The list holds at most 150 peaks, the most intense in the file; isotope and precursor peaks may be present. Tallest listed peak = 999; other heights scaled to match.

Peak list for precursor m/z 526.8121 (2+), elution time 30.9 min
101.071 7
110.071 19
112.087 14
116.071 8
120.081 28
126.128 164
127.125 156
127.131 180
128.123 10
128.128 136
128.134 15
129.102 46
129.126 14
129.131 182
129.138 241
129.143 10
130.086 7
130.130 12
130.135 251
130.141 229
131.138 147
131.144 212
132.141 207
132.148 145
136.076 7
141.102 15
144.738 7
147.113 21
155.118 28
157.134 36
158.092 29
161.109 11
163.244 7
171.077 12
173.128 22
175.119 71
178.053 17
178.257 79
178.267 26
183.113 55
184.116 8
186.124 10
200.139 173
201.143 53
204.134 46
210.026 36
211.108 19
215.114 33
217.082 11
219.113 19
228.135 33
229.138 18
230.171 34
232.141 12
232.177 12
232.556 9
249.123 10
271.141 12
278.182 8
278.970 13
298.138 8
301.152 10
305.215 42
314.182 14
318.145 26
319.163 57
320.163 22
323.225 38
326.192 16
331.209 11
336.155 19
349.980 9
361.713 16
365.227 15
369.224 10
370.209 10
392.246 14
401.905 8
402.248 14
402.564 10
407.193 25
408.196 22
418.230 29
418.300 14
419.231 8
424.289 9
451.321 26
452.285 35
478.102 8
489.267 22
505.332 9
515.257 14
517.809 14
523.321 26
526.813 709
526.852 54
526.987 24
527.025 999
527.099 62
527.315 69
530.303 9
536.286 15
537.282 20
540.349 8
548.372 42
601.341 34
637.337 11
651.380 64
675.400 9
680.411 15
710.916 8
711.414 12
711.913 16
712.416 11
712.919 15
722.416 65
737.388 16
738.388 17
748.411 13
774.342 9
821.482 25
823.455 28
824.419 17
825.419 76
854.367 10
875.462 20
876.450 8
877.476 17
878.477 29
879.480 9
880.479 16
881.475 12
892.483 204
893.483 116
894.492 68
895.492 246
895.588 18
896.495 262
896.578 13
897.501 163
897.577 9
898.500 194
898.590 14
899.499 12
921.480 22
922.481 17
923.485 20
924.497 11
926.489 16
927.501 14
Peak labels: 175.119 is y1, 232.141 is y2, 331.209 is y3, 402.248 is y4, 530.303 is y5, 601.341 is y6, 452.285 is b1, 523.321 is b2, 651.380 is b3, 722.416 is b4, 821.482 is b5, 158.092 is y1-NH3, 215.114 is y2-NH3, 314.182 is y3-NH3, 424.289 is a1, 517.809 is parent-H2O(2+), 526.813 is parent(2+), 101.071 is imm. Q, 112.087 is imm. R-NH3, 120.081 is imm. F, 305.215 is tag ion, 126.128 is reporter, 127.125 is reporter, 127.131 is reporter, 128.123 is reporter, 128.128 is reporter, 128.134 is reporter, 129.126 is reporter, 129.131 is reporter, 129.138 is reporter, 129.143 is reporter, 130.130 is reporter, 130.135 is reporter, 130.141 is reporter, 131.138 is reporter, 131.144 is reporter, 132.141 is reporter, 132.148 is reporter
Putative IDs:
* [TMTpro]-FAQAVGR - confident, 99%
Modifications: a TMTpro tag on the N-terminus; Precursor error: -0.3 ppm; Share of listed intensity explained: 44%; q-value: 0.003; Source protein: Isocitrate dehydrogenase [NAD] subunit, mitochondrial (Idh3b, Q91VA7); Protein's organism: Mus musculus; Neutral mass: 1051.610 Da; Cleavage: one end was not made by the enzyme; Order not shown by the fragments: none

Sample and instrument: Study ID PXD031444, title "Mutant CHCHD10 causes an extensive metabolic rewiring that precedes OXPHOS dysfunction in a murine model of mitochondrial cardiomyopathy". The sample is from Mus musculus. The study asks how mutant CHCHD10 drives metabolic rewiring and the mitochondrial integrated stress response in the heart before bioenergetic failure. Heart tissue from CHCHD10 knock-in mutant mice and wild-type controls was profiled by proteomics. Digestion enzyme: trypsin. Run on Orbitrap Fusion Lumos, fragmented with HCD.